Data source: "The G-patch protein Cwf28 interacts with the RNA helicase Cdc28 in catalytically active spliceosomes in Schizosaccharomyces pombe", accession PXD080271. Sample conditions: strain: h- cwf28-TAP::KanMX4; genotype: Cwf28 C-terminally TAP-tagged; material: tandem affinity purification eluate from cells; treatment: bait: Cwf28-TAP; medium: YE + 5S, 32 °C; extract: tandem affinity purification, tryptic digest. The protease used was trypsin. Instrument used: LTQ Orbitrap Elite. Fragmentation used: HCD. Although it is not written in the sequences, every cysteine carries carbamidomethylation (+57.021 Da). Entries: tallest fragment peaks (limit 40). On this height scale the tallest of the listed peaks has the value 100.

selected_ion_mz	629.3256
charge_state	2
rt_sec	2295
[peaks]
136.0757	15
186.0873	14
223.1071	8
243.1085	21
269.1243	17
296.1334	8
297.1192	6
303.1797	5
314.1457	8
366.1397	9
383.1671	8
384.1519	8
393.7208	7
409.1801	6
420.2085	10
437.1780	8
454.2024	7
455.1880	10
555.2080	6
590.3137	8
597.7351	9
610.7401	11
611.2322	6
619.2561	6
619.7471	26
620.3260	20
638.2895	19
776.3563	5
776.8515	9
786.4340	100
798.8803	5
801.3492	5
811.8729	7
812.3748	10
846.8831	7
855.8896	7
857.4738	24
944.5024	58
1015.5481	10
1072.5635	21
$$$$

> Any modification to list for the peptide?
Negative.

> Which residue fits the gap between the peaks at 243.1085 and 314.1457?
The peaks are 71.0372 apart, matching alanine (A) with residue mass 71.0371.

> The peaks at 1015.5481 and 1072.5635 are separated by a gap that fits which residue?
The spacing of 57.0154 matches glycine (G), whose residue mass is 57.0215.

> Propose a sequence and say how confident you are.
ANGASAPVGIDASK (prob. 99%)

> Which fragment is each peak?
186.0873 = b2+, 243.1085 = b3+, 296.1334 = b4-H2O+, 297.1192 = b4-NH3+, 314.1457 = b4+, 383.1671 = b5-H2O+, 384.1519 = b5-NH3+, 393.7208 = y8++, 420.2085 = y4+, 454.2024 = b6-H2O+, 455.1880 = b6-NH3+, 590.3137 = y6+, 786.4340 = y8+, 857.4738 = y9+, 944.5024 = y10+, 1015.5481 = y11+, 1072.5635 = y12+

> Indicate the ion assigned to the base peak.
Identity of m/z 786.4340: y8+ - the last 8 residues (PVGIDASK), charge 1+.

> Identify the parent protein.
Large ribosomal subunit protein uL24 (rpl26, P78946), residues 89 to 102.

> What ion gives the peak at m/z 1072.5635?
At m/z 1072.5635: y12+, corresponding to the last 12 residues (GASAPVGIDASK), charge 1+.

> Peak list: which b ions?
b2, b3 and b4.